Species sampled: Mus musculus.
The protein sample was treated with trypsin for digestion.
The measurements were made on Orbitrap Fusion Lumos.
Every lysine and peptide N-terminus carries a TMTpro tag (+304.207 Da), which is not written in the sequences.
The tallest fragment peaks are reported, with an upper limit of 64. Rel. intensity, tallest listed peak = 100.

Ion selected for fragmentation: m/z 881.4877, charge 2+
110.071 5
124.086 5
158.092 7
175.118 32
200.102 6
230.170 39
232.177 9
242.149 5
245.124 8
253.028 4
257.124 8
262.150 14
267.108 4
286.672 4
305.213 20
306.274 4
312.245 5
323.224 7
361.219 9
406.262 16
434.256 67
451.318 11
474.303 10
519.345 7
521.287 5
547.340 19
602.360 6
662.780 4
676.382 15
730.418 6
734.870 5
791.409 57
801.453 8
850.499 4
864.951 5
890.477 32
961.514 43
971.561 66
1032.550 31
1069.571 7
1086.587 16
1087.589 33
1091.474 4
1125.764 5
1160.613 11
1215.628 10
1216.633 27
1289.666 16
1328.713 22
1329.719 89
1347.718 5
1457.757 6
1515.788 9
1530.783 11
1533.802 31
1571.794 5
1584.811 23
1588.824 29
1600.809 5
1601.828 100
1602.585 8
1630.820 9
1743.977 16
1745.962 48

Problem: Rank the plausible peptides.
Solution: ELEDVAAQQLVSR
Conf.: 0.99
Alternative assignments: -

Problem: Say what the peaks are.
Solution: 158.09 y1-17; 175.12 y1; 200.10 AQ internal; 242.15 QL internal; 245.12 y2-17; 257.12 QQ internal; 262.15 y2; 305.21 intact tag; 361.22 y3; 406.26 a1; 434.26 b1; 474.30 y4; 519.35 a2; 547.34 b2; 602.36 y5; 676.38 b3; 730.42 y6; 791.41 b4; 801.45 y7; 890.48 b5; 961.51 b6; 971.56 y9; 1032.55 b7; 1069.57 y10-17; 1086.59 y10; 1160.61 b8; 1215.63 y11; 1328.71 y12